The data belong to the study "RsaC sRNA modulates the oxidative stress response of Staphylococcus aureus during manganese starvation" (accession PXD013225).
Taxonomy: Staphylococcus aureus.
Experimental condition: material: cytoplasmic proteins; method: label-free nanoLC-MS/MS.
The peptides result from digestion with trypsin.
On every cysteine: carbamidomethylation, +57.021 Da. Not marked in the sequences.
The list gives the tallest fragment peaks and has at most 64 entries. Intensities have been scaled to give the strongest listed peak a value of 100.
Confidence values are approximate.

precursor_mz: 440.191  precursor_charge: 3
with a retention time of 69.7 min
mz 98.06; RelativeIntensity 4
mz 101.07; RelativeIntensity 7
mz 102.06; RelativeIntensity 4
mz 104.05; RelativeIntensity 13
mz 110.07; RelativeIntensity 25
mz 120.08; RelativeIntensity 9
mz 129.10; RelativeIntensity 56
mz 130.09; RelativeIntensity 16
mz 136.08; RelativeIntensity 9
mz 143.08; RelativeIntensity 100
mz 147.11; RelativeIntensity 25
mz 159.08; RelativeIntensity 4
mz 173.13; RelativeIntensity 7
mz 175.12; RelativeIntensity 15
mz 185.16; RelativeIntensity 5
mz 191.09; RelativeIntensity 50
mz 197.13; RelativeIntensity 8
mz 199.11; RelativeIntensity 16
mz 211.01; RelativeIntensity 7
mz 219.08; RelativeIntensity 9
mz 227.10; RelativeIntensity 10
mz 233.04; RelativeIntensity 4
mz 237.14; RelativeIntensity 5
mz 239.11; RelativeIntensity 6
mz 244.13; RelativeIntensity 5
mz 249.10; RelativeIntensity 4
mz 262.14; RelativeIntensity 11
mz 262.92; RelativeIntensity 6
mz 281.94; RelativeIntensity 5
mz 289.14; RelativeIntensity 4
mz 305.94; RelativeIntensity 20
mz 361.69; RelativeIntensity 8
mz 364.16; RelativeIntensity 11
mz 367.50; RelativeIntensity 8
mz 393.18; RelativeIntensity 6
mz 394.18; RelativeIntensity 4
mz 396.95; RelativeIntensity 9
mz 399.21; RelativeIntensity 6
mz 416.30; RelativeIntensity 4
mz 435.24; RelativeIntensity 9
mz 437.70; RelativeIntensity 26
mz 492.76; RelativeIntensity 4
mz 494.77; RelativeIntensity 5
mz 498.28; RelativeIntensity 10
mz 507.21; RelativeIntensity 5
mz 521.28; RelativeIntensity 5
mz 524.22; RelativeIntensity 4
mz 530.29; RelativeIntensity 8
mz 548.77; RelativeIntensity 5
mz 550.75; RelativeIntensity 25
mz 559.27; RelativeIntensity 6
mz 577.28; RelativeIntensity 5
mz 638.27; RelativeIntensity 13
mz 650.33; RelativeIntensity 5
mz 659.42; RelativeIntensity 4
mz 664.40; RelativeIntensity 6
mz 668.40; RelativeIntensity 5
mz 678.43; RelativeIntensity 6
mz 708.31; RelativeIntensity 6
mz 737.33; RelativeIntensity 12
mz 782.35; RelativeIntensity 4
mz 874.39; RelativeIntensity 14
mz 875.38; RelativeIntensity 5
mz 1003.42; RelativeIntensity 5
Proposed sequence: SMPEHVNMMDK (99%)
Matched intensity: 47%
Bond coverage: 7 of 10
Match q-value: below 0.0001
Neutral mass: 1317.551 Da
Residues whose order the peaks leave open: S1-M2, P3-E4, N7-M8
Ions assigned: 102.06 immonium E, 104.05 immonium M, 110.07 immonium H, 129.10 y_1-H2O, 130.09 y_1-NH3, 147.11 y_1, 191.09 a_2, 219.08 b_2, 244.13 y_2-H2O, 262.14 y_2, 364.16 int. PEH, 367.50 y_9(3+), 393.18 y_3, 437.70 y_7(2+), 550.75 y_9(2+), 577.28 int. PEHVN, 638.27 y_5, 708.31 int. PEHVNM, 737.33 y_6, 874.39 y_7